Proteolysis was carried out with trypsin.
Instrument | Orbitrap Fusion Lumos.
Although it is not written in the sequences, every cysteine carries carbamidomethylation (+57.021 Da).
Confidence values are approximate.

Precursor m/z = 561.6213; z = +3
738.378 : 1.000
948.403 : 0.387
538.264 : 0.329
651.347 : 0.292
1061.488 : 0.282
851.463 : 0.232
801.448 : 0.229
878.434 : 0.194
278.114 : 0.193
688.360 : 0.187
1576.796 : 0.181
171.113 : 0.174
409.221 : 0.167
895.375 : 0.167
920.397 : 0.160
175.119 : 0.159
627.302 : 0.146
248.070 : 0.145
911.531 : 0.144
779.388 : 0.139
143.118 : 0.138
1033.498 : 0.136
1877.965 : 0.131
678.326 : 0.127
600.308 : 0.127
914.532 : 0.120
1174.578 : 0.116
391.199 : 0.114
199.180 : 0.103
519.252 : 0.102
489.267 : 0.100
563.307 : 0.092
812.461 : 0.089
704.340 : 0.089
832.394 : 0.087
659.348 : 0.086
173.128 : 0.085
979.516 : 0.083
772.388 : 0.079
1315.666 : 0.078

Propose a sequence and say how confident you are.
YNLQGQQISLEYAR
ID confidence: 0.99
Alternatives: none

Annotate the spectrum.
738.378 is y6; 538.264 is y4; 651.347 is y5; 851.463 is y7; 278.114 is b2; 409.221 is y3; 175.119 is y1; 391.199 is b3; 519.252 is b4; 704.340 is b6; 832.394 is b7; 979.516 is y8